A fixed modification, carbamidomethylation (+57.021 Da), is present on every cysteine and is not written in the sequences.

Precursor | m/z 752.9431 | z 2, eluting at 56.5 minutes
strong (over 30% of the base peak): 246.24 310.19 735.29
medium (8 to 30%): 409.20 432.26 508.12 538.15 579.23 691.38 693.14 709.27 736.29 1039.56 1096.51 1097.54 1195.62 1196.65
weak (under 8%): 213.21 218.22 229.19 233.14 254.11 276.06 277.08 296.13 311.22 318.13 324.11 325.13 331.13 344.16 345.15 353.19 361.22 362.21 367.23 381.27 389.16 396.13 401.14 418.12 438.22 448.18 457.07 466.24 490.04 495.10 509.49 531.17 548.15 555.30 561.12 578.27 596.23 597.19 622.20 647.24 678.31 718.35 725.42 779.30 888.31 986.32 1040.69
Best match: PVIVGPYTFVTLAK
Conf.: 0.99
Modifications: none; Molecular formula: C74H117N15O18; Calculated mass: 1503.8701 Da; Error: +1.0 ppm; Intensity explained: 31%; Bonds covered: 8 of 13; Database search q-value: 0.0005; Protein match: 5-methyltetrahydropteroyltriglutamate--homocysteine methyltransferase (metE, P80877); Organism: Bacillus subtilis; Order not shown by the fragments: P1-I3, P6-T8, A13-K14
Fragment assignments:
y2	218.22
b3	310.19
y3	331.13
a4	381.27
b4	409.20
y4	432.26
a5	438.22
b5-H2O	448.18
b5	466.24
y5	531.17
y6	678.31
y9	1039.56
y9 isotope	1040.69
y10	1096.51
y10 isotope	1097.54
y11	1195.62
y11 isotope	1196.65

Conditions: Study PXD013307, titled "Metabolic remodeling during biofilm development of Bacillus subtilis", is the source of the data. Taxon: Bacillus subtilis subsp. subtilis NCIB 3610 = ATCC 6051 = DSM 10. The sample: strain: NCIB 3610; material: pellicle biofilm cells; time: 32 h. Digestion protease: trypsin. Fragmentation type: HCD. Fragment tolerance: 0.5 m/z.